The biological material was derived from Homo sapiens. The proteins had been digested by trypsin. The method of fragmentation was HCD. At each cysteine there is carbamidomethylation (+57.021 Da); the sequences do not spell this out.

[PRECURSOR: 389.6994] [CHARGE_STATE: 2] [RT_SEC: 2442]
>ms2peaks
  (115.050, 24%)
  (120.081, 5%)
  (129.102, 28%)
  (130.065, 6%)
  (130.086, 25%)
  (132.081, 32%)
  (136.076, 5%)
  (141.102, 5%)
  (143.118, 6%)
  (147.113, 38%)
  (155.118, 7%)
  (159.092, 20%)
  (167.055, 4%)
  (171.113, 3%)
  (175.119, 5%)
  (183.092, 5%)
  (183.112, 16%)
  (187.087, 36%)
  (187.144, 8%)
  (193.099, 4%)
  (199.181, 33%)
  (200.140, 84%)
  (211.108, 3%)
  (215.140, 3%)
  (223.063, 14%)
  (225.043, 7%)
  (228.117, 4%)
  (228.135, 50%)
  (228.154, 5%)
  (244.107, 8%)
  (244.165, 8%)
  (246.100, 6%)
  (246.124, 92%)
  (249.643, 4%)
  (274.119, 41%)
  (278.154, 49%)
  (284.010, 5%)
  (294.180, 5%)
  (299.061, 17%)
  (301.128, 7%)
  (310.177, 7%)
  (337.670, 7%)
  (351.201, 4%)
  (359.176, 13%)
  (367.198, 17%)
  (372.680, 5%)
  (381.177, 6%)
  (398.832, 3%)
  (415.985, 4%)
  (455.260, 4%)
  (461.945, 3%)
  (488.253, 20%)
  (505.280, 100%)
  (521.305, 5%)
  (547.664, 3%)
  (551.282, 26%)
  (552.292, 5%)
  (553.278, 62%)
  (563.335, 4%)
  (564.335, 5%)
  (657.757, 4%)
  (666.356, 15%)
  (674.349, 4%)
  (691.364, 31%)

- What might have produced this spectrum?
  * SWNLMK, 85%

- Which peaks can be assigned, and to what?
  y1 = 147.113 | y2 = 278.154 | y4 = 505.280 | y5 = 691.364 | b2 = 274.119 | y1-H2O = 129.102 | y1-NH3 = 130.086 | y4-NH3 = 488.253 | y5-NH3(2+) = 337.670 | a2 = 246.124 | int NLM = 359.176 | W immonium = 159.092

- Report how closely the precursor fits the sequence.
  Referenced to the computed m/z of 389.6994, the error is -0.1 ppm.